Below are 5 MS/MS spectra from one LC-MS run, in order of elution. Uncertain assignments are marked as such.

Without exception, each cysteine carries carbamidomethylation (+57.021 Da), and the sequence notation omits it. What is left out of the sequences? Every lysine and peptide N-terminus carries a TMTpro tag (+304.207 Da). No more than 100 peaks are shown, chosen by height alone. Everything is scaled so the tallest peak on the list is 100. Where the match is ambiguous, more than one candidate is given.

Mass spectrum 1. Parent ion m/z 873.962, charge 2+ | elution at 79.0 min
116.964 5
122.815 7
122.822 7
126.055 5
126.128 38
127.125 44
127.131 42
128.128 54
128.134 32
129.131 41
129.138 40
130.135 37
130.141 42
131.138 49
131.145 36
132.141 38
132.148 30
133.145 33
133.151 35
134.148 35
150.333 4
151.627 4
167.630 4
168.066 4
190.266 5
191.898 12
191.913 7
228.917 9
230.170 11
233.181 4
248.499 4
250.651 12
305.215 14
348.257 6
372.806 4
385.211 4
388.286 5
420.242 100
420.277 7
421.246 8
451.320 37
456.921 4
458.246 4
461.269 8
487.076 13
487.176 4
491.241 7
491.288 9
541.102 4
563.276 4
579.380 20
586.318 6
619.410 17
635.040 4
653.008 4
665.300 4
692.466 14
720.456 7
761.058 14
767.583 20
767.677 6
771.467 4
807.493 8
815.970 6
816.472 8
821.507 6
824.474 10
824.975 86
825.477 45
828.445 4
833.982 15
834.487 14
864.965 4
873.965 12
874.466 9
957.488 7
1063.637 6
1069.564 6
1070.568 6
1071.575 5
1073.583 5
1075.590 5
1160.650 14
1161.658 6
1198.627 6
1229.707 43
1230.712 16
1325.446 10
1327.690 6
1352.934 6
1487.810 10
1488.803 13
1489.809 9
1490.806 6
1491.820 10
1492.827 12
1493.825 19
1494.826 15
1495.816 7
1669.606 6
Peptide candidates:
- DPS[Phospho]LEEIQK	90%
Formula: C61[13C]14H126N13[15N]4O27P; Monoisotopic mass: 1745.9098 Da; Intensity explained: 69%; Backbone bonds with an ion: 6 of 8; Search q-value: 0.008; Neutral mass: 1745.909 Da; Residues whose order the peaks leave open: P2-S3, L4-E5
Identified fragments: 126.128 is reporter; 127.125 is reporter; 127.131 is reporter; 128.128 is reporter; 128.134 is reporter; 129.131 is reporter; 129.138 is reporter; 130.135 is reporter; 130.141 is reporter; 131.138 is reporter; 131.145 is reporter; 132.141 is reporter; 132.148 is reporter; 133.145 is reporter; 133.151 is reporter; 134.148 is reporter; 305.215 is whole tag; 420.242 is b1; 421.246 is b1 iso1; 451.320 is y1; 579.380 is y2; 586.318 is b3-H3PO4; 692.466 is y3; 821.507 is y4; 824.975 is precursor-H3PO4++; 825.477 is precursor-H3PO4++ iso1; 828.445 is b5-H3PO4; 864.965 is precursor-H2O++; 873.965 is precursor++; 874.466 is precursor++ iso1; 957.488 is b6-H3PO4; 1063.637 is y6; 1070.568 is b7-H3PO4; 1071.575 is b7-H3PO4 iso1; 1198.627 is b8-H3PO4; 1229.707 is y8-H3PO4; 1230.712 is y8-H3PO4 iso1; 1327.690 is y8

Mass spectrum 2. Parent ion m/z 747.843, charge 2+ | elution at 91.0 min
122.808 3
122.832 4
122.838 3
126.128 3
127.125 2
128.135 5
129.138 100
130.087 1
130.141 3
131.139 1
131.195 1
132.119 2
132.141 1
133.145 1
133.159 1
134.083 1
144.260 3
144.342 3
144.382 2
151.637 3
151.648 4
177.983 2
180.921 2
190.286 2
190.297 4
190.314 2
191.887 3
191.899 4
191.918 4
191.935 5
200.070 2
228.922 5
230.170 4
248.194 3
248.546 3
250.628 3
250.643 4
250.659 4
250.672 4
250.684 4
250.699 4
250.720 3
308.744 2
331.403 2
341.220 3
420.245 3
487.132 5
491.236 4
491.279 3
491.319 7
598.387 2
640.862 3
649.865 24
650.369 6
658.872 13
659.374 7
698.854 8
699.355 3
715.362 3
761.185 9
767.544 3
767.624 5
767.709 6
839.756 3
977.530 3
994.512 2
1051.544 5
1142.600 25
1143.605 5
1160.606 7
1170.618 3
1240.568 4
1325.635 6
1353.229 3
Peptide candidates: not identified
Neutral mass: 1493.671 Da

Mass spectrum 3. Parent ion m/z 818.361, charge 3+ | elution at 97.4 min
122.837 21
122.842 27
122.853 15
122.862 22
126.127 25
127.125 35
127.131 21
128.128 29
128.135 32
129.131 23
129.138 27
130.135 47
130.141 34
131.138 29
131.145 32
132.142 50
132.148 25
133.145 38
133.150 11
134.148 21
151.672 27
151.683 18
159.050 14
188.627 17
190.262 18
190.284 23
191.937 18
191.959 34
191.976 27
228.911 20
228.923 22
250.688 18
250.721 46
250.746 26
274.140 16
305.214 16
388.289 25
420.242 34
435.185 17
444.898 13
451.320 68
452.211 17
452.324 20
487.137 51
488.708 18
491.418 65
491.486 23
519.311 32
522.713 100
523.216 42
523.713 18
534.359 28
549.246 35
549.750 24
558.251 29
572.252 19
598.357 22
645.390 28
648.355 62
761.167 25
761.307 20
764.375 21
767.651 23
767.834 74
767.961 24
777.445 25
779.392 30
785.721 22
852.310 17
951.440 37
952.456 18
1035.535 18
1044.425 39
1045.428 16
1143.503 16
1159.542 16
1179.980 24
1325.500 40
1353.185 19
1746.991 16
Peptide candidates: no confident match
Neutral mass: 2452.061 Da

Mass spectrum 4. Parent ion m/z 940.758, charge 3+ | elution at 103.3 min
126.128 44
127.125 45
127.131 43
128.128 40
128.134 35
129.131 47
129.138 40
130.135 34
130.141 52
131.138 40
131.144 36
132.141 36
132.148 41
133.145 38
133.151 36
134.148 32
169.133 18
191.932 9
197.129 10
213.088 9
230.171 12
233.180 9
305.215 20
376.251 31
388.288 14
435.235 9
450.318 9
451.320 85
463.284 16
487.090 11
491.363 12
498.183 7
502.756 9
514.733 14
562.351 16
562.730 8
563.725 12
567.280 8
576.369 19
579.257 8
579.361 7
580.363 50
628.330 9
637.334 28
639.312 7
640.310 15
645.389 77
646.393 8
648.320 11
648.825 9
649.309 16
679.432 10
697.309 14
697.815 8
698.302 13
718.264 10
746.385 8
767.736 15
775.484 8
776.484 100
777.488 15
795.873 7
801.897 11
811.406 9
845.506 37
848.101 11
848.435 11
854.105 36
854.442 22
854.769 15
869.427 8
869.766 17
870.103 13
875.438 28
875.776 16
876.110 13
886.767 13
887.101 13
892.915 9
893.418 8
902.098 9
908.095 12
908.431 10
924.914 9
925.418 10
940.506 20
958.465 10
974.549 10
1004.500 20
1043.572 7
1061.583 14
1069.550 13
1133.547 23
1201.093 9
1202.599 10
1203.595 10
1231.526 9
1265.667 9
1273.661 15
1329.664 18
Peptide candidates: no confident match
Neutral mass: 2819.252 Da

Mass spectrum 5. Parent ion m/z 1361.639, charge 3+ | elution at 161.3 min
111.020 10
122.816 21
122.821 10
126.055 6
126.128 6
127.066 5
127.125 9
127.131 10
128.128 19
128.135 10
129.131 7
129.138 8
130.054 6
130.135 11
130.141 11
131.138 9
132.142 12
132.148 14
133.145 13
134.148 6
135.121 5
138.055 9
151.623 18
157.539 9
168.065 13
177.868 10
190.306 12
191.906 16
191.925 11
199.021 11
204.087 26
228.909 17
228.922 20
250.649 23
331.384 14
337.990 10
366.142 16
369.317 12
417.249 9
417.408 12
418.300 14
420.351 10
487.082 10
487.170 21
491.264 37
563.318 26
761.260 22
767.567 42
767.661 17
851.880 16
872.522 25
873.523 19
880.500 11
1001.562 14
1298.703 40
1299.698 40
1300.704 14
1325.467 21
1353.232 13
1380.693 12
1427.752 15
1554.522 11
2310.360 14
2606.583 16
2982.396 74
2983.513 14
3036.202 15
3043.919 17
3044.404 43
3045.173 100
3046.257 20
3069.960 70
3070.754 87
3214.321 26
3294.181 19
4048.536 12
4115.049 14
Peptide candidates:
- LISDFEDT[Phospho]DGEGGAYTDNELEEPAEEPLVSSITR	25%
- LISDFEDTDGEGGAY[Phospho]TDNELEEPAEEPLVSSITR	20%
- LIS[Phospho]DFEDTDGEGGAYTDNELEEPAEEPLVSSITR	15%
- anything else	40%
Same sequence; the site is what is uncertain.
Neutral mass: 4081.895 Da
Identified fragments (best match): 126.128 is reporter; 127.125 is reporter; 127.131 is reporter; 128.128 is reporter; 128.135 is reporter; 129.131 is reporter; 129.138 is reporter; 130.135 is reporter; 130.141 is reporter; 131.138 is reporter; 132.142 is reporter; 132.148 is reporter; 133.145 is reporter; 134.148 is reporter; 418.300 is b1; 563.318 is y5; 872.522 is y8; 873.523 is y8 iso1; 880.500 is b5; 1001.562 is y9; 1298.703 is y12; 1299.698 is y12 iso1; 1300.704 is y12 iso2; 1427.752 is y13

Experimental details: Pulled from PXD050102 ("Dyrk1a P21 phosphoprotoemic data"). Material from Mus musculus was analysed. Sample conditions: material: whole brain; time: postnatal day 21; extract: phosphopeptide immunoaffinity enrichment. Enzyme: trypsin. Peptides were fragmented with HCD and the spectra were recorded on Orbitrap Fusion.